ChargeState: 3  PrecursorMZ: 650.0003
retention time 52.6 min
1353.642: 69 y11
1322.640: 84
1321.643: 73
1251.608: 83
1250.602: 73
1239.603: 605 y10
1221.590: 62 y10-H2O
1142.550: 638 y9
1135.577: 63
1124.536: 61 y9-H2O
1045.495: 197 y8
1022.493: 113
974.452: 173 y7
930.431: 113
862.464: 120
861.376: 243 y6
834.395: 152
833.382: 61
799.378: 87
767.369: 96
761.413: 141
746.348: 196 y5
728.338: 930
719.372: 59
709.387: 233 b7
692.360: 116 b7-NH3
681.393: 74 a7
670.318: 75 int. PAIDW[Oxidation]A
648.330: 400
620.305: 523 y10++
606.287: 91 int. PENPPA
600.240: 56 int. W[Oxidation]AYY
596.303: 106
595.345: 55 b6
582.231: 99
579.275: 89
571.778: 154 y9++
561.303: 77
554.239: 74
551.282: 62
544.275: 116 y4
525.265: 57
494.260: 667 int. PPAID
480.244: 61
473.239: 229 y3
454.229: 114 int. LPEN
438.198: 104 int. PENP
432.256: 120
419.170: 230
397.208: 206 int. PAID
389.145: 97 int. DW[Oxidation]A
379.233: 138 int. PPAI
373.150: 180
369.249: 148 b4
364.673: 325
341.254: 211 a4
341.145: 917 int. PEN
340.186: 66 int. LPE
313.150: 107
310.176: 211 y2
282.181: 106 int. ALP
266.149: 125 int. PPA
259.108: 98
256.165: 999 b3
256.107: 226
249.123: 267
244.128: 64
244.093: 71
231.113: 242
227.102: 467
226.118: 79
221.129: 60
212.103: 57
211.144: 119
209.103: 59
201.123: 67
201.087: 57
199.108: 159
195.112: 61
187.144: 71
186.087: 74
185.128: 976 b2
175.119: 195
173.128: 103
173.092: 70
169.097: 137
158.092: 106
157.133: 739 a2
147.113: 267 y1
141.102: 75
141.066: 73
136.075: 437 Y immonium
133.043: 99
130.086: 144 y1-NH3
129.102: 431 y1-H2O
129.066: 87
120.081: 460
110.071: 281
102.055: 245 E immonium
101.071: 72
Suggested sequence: LAALPENPPAIDW[Oxidation]AYYK
Certainty: 0.90
Mods: oxidation on W13
Elemental formula: C93H134N20O26
Precursor error: +0.6 ppm
Matched intensity: 58%
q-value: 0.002
Organism: Homo sapiens
Stretches of unproven order: L1-A2, P5-E6

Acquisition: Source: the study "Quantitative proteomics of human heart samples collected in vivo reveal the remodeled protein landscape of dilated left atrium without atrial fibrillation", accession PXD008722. Source species: Homo sapiens. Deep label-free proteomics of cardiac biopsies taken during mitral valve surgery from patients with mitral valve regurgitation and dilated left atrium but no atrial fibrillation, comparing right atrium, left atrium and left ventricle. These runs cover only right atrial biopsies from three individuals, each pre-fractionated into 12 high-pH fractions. Recorded for this sample: material: right atrium biopsy; clinical group: mitral valve regurgitation; fraction: 4. Enzymatic digestion was performed using trypsin. Which instrument and fragmentation? Q Exactive and HCD.